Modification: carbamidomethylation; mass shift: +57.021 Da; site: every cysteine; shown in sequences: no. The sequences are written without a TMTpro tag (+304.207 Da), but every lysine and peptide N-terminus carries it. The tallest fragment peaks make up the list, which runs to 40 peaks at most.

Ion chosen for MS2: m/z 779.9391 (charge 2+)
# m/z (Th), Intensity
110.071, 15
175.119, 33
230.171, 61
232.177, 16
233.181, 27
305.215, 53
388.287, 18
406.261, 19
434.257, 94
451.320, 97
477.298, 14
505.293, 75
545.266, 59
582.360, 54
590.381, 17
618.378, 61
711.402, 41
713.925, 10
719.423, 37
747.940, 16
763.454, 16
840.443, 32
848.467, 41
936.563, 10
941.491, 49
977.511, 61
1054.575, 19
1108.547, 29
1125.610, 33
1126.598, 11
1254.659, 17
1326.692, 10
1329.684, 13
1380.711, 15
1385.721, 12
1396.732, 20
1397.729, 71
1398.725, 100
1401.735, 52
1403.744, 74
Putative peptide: EALTEEMK
Match confidence: almost certain
Alternatives: none
Calculated mass: 1557.8569 Da
Explained intensity: 55%
From protein: Protein phosphatase 1 regulatory subunit 21 (PPP1R21, Q6ZMI0)
Organism: Homo sapiens
Residues the ladder does not order: none
Peak assignments:
305.215 cleaved tag
406.261 a1
434.257 b1
451.320 y1
477.298 a2
505.293 b2
582.360 y2
590.381 a3
618.378 b3
711.402 y3
719.423 b4
840.443 y4
848.467 b5
941.491 y5
977.511 b6
1054.575 y6
1108.547 b7
1125.610 y7

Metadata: Species of origin: Homo sapiens. Recorded for this sample: material: cells. The enzyme used for digestion was trypsin. Fragmentation type: HCD.